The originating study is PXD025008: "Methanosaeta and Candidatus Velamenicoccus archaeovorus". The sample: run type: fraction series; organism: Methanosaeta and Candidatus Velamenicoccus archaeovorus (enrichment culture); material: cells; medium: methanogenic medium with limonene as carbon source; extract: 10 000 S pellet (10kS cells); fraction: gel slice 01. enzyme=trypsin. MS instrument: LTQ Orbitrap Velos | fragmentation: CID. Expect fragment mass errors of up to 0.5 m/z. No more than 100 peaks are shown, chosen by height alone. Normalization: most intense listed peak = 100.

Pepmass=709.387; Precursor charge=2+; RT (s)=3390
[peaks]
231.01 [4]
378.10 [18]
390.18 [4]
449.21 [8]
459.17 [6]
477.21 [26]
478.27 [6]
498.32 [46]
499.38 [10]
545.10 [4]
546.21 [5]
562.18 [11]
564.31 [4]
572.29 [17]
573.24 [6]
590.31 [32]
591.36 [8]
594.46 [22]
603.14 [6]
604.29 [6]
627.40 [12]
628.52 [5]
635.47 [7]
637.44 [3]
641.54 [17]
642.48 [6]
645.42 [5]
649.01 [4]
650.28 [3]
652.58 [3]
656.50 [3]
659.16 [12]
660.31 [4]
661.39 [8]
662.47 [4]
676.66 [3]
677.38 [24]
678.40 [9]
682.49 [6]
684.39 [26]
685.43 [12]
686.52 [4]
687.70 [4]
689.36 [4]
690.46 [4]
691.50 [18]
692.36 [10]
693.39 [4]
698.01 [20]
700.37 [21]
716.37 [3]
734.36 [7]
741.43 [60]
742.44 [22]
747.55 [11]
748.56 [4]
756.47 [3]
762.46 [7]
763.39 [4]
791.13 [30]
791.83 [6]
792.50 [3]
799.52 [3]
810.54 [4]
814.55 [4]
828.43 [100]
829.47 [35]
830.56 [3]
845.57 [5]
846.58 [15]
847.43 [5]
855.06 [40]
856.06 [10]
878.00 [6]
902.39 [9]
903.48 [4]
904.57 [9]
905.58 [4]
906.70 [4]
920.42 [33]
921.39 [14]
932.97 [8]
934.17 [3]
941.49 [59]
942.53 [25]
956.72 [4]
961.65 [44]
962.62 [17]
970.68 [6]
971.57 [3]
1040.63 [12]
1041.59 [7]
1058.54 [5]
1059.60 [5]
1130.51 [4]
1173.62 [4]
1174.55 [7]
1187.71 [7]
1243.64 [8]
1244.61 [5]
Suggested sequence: TEFVISGGEPLLR
Assignment confidence: very high, 99%
Also possible: n/a
Modified residues: none
Formula: C64H104N16O20
Calculated mass: 1416.7613 Da
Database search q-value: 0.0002
Measured neutral mass: 1416.759 Da
Residues the ladder does not order: T1-E2, P10-L11
Annotated peaks: 828.43: y8 | 741.43: y7 | 941.49: y9 | 498.32: y4 | 829.47: y8 isotope | 920.42: b9 | 590.31: b5 | 477.21: b4 | 684.39: y6 | 942.53: y9 isotope | 677.38: b6 | 742.44: y7 isotope | 594.46: y11++ | 700.37: p-H2O++ | 378.10: b3 | 572.29: b5-H2O | 921.39: b9 isotope | 627.40: y5 | 1040.63: y10 | 685.43: y6 isotope | 499.38: y4 isotope | 678.40: b6 isotope | 902.39: b9-H2O | 1243.64: b12 | 449.21: a4 | 591.36: b5 isotope | 1041.59: y10 isotope | 1187.71: y11 | 734.36: b7 | 478.27: b4 isotope | 459.17: b4-H2O | 573.24: b5-H2O isotope | 1244.61: b12 isotope | 628.52: y5 isotope | 231.01: b2 | 1130.51: b11 | 903.48: b9-H2O isotope | 716.37: b7-H2O